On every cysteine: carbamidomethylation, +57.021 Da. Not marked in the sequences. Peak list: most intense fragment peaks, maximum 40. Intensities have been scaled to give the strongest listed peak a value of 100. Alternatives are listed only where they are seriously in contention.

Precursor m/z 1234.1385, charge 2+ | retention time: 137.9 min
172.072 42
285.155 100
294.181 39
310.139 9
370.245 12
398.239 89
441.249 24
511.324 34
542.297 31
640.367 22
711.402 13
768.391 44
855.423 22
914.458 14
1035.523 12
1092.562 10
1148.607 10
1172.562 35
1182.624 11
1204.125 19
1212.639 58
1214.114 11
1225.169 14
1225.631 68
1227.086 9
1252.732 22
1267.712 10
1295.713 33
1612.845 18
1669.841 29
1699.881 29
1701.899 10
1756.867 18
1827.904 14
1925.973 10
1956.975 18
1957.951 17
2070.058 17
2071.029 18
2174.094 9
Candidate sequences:
1) [Carbamyl]-QLIIEASPMRLPGYSPETFFK [fairly high, 90%]
Chemical formula: C114H175N27O32S | Monoisotopic mass: 2466.2617 Da | Precursor error: +0.3 ppm | Explained intensity: 77% | Cleavages seen: 14 of 20 | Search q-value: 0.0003 | From protein: Vitellogenin (NEMVEDRAFT_v1g205229, A7S177) | Position in protein: 1163-1183 | Protein's organism: Nematostella vectensis | Measured neutral mass: 2466.262 Da | Stretches of unproven order: P8-R10, P12-Y14, P16-E17, F20-K21
Matched peaks: b1 172.07 | b2 285.16 | y2 294.18 | a3 370.25 | b3 398.24 | y3 441.25 | b4 511.32 | y4 542.30 | b5 640.37 | b6 711.40 | y6 768.39 | y7 855.42 | y16²⁺ 914.46 | y18²⁺ 1035.52 | y20²⁺ 1148.61 | y10 1172.56 | b10 1182.62 | precursor-NH3²⁺ 1225.63 | a11 1267.71 | b11 1295.71 | b14 1612.85 | y14 1669.84 | b15 1699.88 | y15 1756.87 | y16 1827.90 | b17 1925.97 | b19 2174.09

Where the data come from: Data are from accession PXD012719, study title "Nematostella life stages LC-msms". The origin of the sample is Nematostella vectensis. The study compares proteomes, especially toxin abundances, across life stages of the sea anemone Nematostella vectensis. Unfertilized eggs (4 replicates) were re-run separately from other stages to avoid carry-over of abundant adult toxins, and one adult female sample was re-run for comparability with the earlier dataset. Proteins were cut into peptides with trypsin. The instrument in this experiment was Q Exactive; ions were fragmented by HCD.